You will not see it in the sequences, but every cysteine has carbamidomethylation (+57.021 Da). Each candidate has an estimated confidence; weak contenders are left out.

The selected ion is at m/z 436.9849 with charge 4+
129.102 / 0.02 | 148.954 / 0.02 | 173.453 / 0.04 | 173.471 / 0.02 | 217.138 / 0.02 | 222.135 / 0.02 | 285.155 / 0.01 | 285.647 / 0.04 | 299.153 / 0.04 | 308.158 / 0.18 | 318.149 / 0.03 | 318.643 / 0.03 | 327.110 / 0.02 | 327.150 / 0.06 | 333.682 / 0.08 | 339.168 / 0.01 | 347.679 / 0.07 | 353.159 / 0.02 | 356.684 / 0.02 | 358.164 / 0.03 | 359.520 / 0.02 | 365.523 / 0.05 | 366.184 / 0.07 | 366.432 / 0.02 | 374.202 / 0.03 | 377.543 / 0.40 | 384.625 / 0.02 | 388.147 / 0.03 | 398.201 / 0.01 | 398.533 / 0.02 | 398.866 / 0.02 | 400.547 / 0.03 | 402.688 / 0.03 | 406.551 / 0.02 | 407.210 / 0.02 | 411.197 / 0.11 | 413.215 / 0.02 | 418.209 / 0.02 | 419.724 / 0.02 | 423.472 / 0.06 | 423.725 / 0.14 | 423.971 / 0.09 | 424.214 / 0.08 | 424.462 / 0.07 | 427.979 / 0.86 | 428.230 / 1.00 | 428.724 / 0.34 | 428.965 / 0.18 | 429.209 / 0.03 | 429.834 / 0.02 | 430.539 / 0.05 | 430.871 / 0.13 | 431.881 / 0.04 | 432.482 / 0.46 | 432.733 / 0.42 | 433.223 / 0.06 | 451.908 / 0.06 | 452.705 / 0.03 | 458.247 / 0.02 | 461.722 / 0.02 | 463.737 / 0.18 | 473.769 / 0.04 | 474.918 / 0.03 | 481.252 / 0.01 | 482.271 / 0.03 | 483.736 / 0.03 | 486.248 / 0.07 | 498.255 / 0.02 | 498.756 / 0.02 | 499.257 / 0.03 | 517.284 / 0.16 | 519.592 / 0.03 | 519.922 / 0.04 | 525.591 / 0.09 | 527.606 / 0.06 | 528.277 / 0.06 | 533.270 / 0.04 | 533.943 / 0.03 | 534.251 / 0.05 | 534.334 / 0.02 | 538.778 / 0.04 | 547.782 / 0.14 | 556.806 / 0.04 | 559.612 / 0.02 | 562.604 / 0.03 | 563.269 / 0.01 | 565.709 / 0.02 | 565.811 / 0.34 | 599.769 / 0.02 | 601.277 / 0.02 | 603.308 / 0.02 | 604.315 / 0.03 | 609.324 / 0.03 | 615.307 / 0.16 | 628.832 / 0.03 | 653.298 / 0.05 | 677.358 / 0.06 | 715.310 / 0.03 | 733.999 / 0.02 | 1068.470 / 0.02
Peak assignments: 129.102 y1-H2O, 285.155 int(GVQ), 299.153 b7-H2O^2+, 308.158 b7^2+, 339.168 int(PGSP), 347.679 b8-H2O^2+, 356.684 b8^2+, 374.202 b4, 377.543 y12^3+, 406.551 y13^3+, 432.482 parent-H2O^4+, 432.733 parent-H2O^4+ isotope, 473.769 y10^2+, 483.736 b12-H2O^2+, 517.284 y11^2+, 528.277 b6, 533.270 b13-H2O^2+, 556.806 y12-H2O^2+, 565.811 y12^2+, 609.324 y13^2+, 615.307 b7, 628.832 y14-H2O^2+, 677.358 y15-H2O^2+
Top hit: KTGSPGSPSAGGVQSTAKK
Est. probability: 90%
Modifications: none
Precursor mass error: -0.6 ppm
Backbone bonds with an ion: 5 of 18
Order taken from the database: K1-S4, P5-G6, A10-K19

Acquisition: The sample material stems from Mus musculus. Synaptosomes/microsomes isolated by sucrose-gradient centrifugation, cross-linked with 1 mM DSSO, reduced, alkylated, Lys-C/trypsin digested, SCX fractionated; C18 reversed-phase LC on Orbitrap with CID-MS2-MS3-ETD-MS2 acquisition. Experimental condition: run type: fraction series; strain: C57BL/6; material: hippocampus; extract: synaptosome fraction; treatment: DSSO cross-linking; fraction: SCX fraction 18. Digest: trypsin. Acquisition: CID on LTQ Orbitrap Elite.